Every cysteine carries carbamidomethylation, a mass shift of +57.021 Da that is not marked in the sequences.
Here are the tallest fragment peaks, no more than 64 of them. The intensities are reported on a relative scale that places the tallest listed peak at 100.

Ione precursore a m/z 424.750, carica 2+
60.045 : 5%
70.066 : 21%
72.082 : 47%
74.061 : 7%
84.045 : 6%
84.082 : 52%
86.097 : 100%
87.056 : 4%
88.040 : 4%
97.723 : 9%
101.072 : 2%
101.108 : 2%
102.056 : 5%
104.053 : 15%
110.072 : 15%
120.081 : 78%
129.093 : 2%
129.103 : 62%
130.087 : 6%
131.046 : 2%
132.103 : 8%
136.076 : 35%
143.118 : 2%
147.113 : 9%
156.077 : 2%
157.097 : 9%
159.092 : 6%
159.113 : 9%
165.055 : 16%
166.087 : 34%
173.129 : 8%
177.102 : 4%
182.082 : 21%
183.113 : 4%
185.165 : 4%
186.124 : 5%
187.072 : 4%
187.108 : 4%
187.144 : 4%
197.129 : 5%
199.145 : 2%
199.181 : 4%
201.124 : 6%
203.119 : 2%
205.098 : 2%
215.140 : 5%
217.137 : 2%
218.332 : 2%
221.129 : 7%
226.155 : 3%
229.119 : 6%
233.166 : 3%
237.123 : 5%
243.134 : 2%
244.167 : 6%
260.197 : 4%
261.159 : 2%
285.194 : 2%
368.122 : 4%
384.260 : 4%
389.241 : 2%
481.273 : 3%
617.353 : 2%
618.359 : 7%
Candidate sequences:
1) GKVVIDAF (prob. 35%)
Observed mass: 847.485 Da
Peak identities: 72.08 (imm(V)), 84.08 (imm(K-NH3)), 86.10 (imm(L/I)), 88.04 (imm(D)), 101.11 (imm(K)), 120.08 (imm(F)), 166.09 (y1), 186.12 (b2), 237.12 (y2), 285.19 (b3), 384.26 (b4)

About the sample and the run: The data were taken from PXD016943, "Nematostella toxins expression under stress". Taxonomy: Nematostella vectensis. Recorded for this sample: material: whole polyps (3 females pooled); strain: North Carolina population; treatment: control (20 °C, normal conditions). Digest: trypsin. Instrument and fragmentation method: Q Exactive, HCD.